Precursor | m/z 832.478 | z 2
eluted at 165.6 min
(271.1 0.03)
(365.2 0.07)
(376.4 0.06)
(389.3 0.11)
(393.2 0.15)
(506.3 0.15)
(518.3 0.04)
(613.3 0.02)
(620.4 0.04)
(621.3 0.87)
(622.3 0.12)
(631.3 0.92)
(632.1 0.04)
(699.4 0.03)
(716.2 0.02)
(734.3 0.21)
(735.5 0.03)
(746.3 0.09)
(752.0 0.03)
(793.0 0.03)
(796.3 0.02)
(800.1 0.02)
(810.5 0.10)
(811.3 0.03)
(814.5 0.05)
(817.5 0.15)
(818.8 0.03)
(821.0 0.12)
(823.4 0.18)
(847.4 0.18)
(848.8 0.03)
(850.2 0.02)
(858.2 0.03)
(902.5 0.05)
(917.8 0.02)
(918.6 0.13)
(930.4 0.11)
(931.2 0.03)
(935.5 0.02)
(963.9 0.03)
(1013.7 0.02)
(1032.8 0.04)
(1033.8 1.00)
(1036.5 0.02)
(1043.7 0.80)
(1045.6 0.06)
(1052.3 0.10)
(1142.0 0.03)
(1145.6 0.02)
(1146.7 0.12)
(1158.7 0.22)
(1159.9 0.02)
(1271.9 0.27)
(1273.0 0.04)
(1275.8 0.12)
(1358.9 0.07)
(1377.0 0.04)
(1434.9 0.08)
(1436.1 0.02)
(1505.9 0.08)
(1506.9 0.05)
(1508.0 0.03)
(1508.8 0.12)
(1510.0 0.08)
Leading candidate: [TMT6plex]-YLDLLADIETLR
Est. probability: 0.99
Modified residues: a TMT 6/10/11-plex tag on the N-terminus | Elemental formula: C73[13C]4H127N16[15N]O23 | Monoisotopic mass: 1662.9395 Da | Share of listed intensity explained: 79% | Bonds covered: 9 of 11 | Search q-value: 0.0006
Matched peaks: {"y2-NH3": 271.1, "a1": 365.2, "y3": 389.3, "b1": 393.2, "b2": 506.3, "y4": 518.3, "y5-H2O": 613.3, "b3": 621.3, "b3 13C": 622.3, "y5": 631.3, "b4": 734.3, "b4 13C": 735.5, "y6": 746.3, "y7": 817.5, "prec-H2O^2+": 823.4, "b5": 847.4, "b6": 918.6, "y8": 930.4, "y8 13C": 931.2, "b7": 1033.8, "y9": 1043.7, "b8": 1146.7, "y10": 1158.7, "y11": 1271.9, "y11 13C": 1273.0, "b9": 1275.8, "b10-H2O": 1358.9}

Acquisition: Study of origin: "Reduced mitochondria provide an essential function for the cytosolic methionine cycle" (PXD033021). Sample species: Paratrimastix pyriformis. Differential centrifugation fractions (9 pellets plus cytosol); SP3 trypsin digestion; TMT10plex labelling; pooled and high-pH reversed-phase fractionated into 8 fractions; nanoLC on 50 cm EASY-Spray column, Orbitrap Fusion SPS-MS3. The sample: material: cells; tmt channels: differential centrifugation subcellular fractions (LOPIT). Peptides were generated by digestion with trypsin. The mass spectrometer used was Orbitrap Fusion, with CID as the fragmentation method. Fragment m/z values are accurate only to about 0.5.